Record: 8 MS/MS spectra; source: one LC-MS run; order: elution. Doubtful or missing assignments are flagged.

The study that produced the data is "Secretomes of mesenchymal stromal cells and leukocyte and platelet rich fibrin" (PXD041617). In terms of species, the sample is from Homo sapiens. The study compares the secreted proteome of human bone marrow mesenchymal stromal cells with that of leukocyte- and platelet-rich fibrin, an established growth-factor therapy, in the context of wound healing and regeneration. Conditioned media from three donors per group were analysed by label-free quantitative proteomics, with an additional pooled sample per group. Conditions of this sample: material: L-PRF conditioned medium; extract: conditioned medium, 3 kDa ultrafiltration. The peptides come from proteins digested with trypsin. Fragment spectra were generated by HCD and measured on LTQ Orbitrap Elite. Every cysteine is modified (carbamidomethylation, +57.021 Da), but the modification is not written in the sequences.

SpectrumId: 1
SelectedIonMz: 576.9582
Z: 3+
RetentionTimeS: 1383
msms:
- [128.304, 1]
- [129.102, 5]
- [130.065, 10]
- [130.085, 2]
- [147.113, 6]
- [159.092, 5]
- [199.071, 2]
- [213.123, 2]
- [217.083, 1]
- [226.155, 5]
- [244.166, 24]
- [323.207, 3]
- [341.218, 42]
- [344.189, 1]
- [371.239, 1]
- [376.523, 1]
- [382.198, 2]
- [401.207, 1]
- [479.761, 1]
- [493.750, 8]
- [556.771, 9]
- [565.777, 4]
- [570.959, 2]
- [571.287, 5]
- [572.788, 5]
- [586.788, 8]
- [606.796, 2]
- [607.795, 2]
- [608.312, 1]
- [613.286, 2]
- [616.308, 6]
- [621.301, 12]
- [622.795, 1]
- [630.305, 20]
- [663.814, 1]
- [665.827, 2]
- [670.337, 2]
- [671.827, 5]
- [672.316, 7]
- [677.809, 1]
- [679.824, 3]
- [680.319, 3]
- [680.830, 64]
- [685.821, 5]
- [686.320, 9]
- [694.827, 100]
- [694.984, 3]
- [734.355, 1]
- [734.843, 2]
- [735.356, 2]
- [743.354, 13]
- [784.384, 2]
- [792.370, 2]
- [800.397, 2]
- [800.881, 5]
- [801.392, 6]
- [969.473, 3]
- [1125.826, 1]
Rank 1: RITCRNGQWSEPPK
Chance of being right: 0.99
Mass error: +0.1 ppm
Matched intensity: 65%
Assignments: {"y1 +K": 147.113, "y2 +P": 244.166, "y3 +P": 341.218, "b3 +RIT": 371.239, "b5(2+) +CR": 344.189, "b6(2+) +N": 401.207, "b8(2+) +GQ": 493.750, "b9(2+) +W": 586.788, "b10(2+) +S": 630.305, "b11(2+) +E": 694.827, "b12(2+) +P": 743.354, "y1-18": 129.102, "y1-17": 130.085, "y2-18": 226.155, "y3-18": 323.207, "b6-17": 784.384, "b8-17": 969.473, "b10-18(2+)": 621.301, "b11-18(2+)": 685.821, "b11-17(2+)": 686.320, "b12-18(2+)": 734.355, "b12-17(2+)": 734.843, "precursor-18(3+)": 570.959, "precursor-17(3+)": 571.287, "internal-SE-18": 199.071, "internal-SE": 217.083, "imm(W)": 159.092}

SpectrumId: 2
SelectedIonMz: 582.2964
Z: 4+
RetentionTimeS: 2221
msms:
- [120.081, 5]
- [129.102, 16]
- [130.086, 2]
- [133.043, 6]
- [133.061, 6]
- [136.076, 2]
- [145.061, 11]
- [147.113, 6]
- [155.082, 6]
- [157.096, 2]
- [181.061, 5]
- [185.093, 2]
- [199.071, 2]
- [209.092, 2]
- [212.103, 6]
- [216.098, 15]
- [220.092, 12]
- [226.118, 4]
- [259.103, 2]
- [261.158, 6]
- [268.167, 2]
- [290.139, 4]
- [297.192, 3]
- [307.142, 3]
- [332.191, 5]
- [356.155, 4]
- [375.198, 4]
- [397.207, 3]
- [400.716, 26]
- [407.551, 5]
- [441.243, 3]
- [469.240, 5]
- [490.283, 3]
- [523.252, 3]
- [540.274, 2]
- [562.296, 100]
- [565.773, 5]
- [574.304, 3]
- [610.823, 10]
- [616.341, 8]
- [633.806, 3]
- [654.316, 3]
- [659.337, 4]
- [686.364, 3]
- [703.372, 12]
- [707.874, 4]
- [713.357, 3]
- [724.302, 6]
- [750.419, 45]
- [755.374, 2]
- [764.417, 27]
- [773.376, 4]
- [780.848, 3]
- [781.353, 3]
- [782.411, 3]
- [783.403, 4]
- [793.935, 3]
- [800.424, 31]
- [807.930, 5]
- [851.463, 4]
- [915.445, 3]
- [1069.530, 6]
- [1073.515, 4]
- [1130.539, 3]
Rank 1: SQGDASKVTAQGPGLEPSGNIANK
Chance of being right: 0.90
Mass error: +0.2 ppm
Matched intensity: 36%
Source protein: Filamin-A (FLNA, P21333)
Location: 377-400
Assignments: {"y1 +K": 147.113, "y2 +N": 261.158, "y3 +A": 332.191, "y6 +GNI": 616.341, "y7 +S": 703.372, "y8 +P": 800.424, "y8(2+)": 400.716, "b2 +SQ": 216.098, "b8": 773.376, "b11 +TAQ": 1073.515, "b12 +G": 1130.539, "b12(2+)": 565.773, "y1-18": 129.102, "y1-17": 130.086, "y8-18": 782.411, "y8-17": 783.403, "b2-17": 199.071, "b8-18": 755.374, "b14-18(2+)": 633.806, "internal-GPG": 212.103, "internal-SGN": 259.103, "internal-PGL": 268.167, "internal-PSGN": 356.155, "internal-PGLE": 397.207, "internal-PSGNI": 469.240, "internal-PSGNIA": 540.274}

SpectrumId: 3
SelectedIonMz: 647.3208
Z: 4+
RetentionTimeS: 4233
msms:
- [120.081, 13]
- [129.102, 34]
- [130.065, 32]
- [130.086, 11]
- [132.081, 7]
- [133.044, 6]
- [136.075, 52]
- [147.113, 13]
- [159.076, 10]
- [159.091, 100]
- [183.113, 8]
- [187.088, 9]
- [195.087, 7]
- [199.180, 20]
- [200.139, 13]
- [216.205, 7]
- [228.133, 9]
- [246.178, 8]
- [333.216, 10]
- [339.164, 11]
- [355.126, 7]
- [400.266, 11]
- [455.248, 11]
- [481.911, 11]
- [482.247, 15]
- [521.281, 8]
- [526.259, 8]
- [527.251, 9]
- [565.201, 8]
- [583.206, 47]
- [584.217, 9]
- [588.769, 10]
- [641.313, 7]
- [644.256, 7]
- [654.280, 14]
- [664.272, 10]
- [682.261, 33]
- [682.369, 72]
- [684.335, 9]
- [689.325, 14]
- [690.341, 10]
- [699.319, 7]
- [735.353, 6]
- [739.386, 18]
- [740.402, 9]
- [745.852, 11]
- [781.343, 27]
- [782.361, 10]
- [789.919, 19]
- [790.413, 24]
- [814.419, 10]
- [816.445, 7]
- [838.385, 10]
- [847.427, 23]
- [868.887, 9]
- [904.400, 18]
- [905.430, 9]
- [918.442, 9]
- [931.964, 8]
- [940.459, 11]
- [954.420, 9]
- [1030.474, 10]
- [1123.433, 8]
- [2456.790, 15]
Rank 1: QVTQSYWDTNPTRAQGYSGLSVK
Chance of being right: 0.90
Mass error: +1.2 ppm
Matched intensity: 47%
Source protein: Thrombospondin-1 (THBS1, P07996)
Location: 1042-1064
Assignments: {"y1 +K": 147.113, "y2 +V": 246.178, "y3 +S": 333.216, "y13(2+)": 682.369, "y13(3+)": 455.248, "y14(2+) +N": 739.386, "y15(2+) +T": 789.919, "y16(2+) +D": 847.427, "y17(2+) +W": 940.459, "b2 +QV": 228.133, "y1-18": 129.102, "y1-17": 130.086, "y17-17(2+)": 931.964, "b5-18": 526.259, "b5-17": 527.251, "b6-18": 689.325, "a2": 200.139, "imm(Y)": 136.075, "imm(W)": 159.091, "y15(2+)+i": 790.413}

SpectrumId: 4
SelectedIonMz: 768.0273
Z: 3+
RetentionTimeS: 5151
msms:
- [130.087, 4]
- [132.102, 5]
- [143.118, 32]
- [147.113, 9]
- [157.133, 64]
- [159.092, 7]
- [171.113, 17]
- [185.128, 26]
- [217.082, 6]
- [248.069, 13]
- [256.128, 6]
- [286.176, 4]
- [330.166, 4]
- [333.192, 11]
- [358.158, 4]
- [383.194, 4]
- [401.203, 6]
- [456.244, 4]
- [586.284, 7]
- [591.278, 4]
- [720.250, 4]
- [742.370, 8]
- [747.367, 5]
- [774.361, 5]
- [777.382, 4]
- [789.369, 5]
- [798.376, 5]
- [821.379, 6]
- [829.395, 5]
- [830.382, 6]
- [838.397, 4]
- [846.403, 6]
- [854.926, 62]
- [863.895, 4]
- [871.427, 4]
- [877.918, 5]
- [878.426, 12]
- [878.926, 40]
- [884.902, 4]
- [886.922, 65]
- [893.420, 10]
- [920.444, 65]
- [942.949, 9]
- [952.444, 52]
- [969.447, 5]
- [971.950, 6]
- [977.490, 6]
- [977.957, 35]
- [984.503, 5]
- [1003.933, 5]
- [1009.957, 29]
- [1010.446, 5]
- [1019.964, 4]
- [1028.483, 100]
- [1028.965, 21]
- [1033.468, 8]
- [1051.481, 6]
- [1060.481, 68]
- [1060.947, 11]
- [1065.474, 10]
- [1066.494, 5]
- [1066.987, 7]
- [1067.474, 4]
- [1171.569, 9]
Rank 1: AVSCVEEDIQGHVTSVEEWK
Chance of being right: 0.99
Mass error: +0.8 ppm
Matched intensity: 16%
Source protein: ADAMTS-like protein 1 (ADAMTSL1, Q8N6G6)
Location: 400-419
Assignments: {"y1 +K": 147.113, "y2 +W": 333.192, "y4 +EE": 591.278, "y6 +SV": 777.382, "y7 +T": 878.426, "y8 +V": 977.490, "y10 +GH": 1171.569, "y10(2+)": 586.284, "y15(2+)": 893.420, "y16(2+) +V": 942.949, "y18(2+) +SC": 1066.494, "b2 +AV": 171.113, "y1-17": 130.087, "y15-17(2+)": 884.902, "a2": 143.118, "imm(W)": 159.092, "y18(2+)+i": 1066.987}

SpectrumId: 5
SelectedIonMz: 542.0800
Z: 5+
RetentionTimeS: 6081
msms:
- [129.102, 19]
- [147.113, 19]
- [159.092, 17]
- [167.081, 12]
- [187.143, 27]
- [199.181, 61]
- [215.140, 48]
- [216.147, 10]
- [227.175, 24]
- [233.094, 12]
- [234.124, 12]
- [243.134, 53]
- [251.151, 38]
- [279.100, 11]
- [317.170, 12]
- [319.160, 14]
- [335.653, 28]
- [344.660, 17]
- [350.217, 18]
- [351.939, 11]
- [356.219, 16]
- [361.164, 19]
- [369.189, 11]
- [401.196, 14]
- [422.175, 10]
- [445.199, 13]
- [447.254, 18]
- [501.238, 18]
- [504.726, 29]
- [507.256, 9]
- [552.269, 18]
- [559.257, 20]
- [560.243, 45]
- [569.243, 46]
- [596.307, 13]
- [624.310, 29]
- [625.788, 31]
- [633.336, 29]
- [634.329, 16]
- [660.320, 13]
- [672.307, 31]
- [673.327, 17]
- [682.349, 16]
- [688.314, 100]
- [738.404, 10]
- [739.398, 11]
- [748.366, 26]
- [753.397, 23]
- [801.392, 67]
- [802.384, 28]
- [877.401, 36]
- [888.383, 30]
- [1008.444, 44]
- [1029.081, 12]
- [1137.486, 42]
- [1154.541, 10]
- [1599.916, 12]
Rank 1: ISQLTRM(+15.99)GPTELLIEMEDWKGDK
Chance of being right: 0.90
Mass error: +8.6 ppm
Matched intensity: 34%
Source protein: Fibrinogen beta chain (FGB, P02675)
Location: 329-351
Assignments: {"y1 +K": 147.113, "y3 +GD": 319.160, "y4 +K": 447.254, "y5 +W": 633.336, "y5(2+)": 317.170, "y6 +D": 748.366, "y7 +E": 877.401, "y8 +M": 1008.444, "y8(2+)": 504.726, "y9 +E": 1137.486, "y9(2+)": 569.243, "y10(2+) +I": 625.788, "y1-18": 129.102, "y9-18(2+)": 560.243, "y11-18(2+)": 673.327, "internal-ELL": 356.219, "internal-RM(+15.99)G": 361.164, "imm(W)": 159.092}

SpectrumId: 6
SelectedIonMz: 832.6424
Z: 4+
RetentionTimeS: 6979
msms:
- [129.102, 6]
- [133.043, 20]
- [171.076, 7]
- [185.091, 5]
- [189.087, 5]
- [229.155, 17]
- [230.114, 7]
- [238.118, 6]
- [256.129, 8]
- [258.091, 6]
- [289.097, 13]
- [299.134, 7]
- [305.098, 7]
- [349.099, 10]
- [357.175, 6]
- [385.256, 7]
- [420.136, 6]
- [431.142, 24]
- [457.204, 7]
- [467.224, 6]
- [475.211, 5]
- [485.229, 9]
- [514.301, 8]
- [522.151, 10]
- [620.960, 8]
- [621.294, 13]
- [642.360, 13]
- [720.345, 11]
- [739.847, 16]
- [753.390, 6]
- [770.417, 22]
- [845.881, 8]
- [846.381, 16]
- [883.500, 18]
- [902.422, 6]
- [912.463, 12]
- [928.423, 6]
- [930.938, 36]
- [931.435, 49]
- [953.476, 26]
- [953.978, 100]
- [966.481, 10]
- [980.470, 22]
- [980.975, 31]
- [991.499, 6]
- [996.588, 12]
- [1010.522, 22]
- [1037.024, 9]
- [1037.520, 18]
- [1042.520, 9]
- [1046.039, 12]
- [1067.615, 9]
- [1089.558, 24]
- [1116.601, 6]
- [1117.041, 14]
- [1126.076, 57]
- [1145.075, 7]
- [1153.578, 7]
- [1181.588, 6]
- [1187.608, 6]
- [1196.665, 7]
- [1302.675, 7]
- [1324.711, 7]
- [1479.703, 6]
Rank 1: (+42.01)-MMCGAPSATQPATAETQHIADQVRSQLEEK
Chance of being right: 0.60
Assignments: {"y9": 1116.601, "y11 +AD": 1302.675, "y17(2+)": 991.499, "y20(2+) +PAT": 1126.076, "y25(3+)": 912.463, "b2 +(+42.01)-MM": 305.098, "b4 +CG": 522.151, "y1-18": 129.102, "y21-17(2+)": 1181.588, "imm(C(cam))": 133.043}

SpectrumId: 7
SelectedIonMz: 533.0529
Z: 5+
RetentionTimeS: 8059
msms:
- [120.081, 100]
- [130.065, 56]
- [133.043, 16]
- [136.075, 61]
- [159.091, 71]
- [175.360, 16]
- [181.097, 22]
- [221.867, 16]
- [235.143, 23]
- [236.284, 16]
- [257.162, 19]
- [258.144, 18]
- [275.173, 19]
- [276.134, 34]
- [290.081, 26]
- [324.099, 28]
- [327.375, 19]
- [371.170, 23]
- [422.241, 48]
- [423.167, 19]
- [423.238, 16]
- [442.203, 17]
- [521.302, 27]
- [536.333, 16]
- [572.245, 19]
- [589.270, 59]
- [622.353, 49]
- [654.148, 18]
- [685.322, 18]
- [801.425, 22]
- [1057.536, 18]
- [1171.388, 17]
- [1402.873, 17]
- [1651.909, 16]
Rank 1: ANQQFLVYCEIDGSGNGWTVFQK
Chance of being right: 0.90
Mass error: -1.8 ppm
Matched intensity: 69%
Source protein: Fibrinogen gamma chain (FGG, P02679)
Location: 200-222
Assignments: {"y2 +QK": 275.173, "y3 +F": 422.241, "y4 +V": 521.302, "y5 +T": 622.353, "b4": 442.203, "b5 +F": 589.270, "b7 +LV": 801.425, "y2-18": 257.162, "y2-17": 258.144, "b5-17": 572.245, "b6-17": 685.322, "internal-QF": 276.134, "internal-CE": 290.081, "internal-YC": 324.099, "internal-VYC": 423.167, "imm(F)": 120.081, "imm(C(cam))": 133.043, "imm(Y)": 136.075, "imm(W)": 159.091}

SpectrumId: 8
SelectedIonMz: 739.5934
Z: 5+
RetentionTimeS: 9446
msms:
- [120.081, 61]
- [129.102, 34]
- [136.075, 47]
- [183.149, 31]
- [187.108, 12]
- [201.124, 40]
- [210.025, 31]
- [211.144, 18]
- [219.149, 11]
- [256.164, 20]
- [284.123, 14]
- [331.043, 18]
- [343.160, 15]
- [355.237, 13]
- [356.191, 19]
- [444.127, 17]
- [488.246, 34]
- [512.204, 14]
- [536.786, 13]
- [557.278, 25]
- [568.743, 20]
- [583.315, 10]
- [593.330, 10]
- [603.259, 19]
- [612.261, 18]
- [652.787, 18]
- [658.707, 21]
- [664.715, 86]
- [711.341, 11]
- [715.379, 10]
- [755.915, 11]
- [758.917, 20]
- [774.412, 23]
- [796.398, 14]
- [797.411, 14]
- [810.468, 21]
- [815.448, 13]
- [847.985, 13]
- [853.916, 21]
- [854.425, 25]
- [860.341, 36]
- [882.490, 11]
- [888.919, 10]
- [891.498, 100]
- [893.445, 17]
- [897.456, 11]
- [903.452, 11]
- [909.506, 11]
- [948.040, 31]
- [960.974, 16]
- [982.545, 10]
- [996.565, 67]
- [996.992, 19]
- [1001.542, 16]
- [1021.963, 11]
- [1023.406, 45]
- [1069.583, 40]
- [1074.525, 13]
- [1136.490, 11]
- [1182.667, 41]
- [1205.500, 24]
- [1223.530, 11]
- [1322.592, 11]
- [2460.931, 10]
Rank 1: AALVIQQSGFSVFVVGVADVDYNELANIASKPSER
Chance of being right: 0.90
Mass error: +6.9 ppm
Matched intensity: 24%
Source protein: Collagen alpha-1(XII) chain (COL12A1, Q99715)
Location: 2444-2478
Assignments: {"y4": 488.246, "y7 +ASK": 774.412, "y9 +NI": 1001.542, "y10(2+) +A": 536.786, "y11(2+) +L": 593.330, "y14(2+) +YNE": 796.398, "y15(2+) +D": 853.916, "y16(2+) +V": 903.452, "y17(2+) +D": 960.974, "y20(2+) +GVA": 1074.525, "b3 +AAL": 256.164, "b4 +V": 355.237, "internal-GVAD": 343.160, "imm(F)": 120.081, "imm(Y)": 136.075, "y15(2+)+i": 854.425}